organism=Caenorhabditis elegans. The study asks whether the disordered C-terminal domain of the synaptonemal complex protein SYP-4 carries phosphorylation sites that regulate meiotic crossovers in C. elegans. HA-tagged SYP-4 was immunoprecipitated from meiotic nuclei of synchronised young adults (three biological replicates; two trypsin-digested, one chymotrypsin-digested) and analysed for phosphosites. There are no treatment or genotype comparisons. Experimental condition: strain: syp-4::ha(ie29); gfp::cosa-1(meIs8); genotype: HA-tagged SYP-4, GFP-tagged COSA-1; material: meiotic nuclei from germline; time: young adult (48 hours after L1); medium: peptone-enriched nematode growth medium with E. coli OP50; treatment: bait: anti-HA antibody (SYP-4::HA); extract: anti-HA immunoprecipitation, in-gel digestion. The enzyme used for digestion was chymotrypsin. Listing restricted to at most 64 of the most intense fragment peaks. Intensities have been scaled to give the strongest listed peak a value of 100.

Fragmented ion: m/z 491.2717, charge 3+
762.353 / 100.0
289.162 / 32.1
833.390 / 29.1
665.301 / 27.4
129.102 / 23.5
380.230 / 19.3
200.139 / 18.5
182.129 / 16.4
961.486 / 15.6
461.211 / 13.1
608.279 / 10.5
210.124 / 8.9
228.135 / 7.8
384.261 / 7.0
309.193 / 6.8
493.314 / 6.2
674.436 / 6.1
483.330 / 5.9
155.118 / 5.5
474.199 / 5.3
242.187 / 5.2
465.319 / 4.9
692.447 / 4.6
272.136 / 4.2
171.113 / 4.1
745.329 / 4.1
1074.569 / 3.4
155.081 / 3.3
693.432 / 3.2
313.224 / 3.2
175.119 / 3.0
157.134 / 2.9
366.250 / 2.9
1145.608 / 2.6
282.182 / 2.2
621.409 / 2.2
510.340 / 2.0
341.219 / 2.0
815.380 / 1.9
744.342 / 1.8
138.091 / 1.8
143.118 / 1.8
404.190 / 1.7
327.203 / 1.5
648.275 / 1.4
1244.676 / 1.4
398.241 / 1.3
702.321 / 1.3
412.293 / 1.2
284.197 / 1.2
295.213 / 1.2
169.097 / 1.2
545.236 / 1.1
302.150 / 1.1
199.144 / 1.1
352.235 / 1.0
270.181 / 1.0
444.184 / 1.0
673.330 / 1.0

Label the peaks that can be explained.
{"int VA-CO": 143.12, "int PG": 155.08, "int AP": 169.10, "int VA": 171.11, "y1": 175.12, "int VV": 199.14, "a2": 200.14, "b2-H2O": 210.12, "b2": 228.14, "int IK": 242.19, "int VVA": 270.18, "y2-NH3": 272.14, "int VAI": 284.20, "y2": 289.16, "int PGF": 302.15, "b3-H2O": 309.19, "int AIK": 313.22, "b3": 327.20, "b4-H2O": 380.23, "int AIKA": 384.26, "b4": 398.24, "y3": 404.19, "int VAIK": 412.29, "y4-NH3": 444.18, "y4": 461.21, "int PGFGD": 474.20, "b5-H2O": 493.31, "y5": 608.28, "b6-H2O": 621.41, "y6-NH3": 648.28, "y6": 665.30, "b7-H2O": 692.45, "b7-NH3": 693.43, "y7-H2O": 744.34, "y7-NH3": 745.33, "y7": 762.35, "y8-H2O": 815.38, "y8": 833.39, "y9": 961.49, "y10": 1074.57, "y11": 1145.61, "y12": 1244.68}

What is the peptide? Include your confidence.
#1 QVVAIKAPGFGDNR | firm

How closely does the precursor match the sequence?
From the calculated m/z, 491.2720, an error of -0.7 ppm follows.

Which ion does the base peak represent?
The signal at m/z 762.353 corresponds to y7, namely the last 7 residues (PGFGDNR), charge 1+.

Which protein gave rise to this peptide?
Chaperonin homolog Hsp-60, mitochondrial (hsp-60, P50140), residues 287 to 300; it is shared, with other genes numbering 1.

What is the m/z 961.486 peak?
That's y9 at m/z 961.486, in other words the last 9 residues (KAPGFGDNR), charge 1+.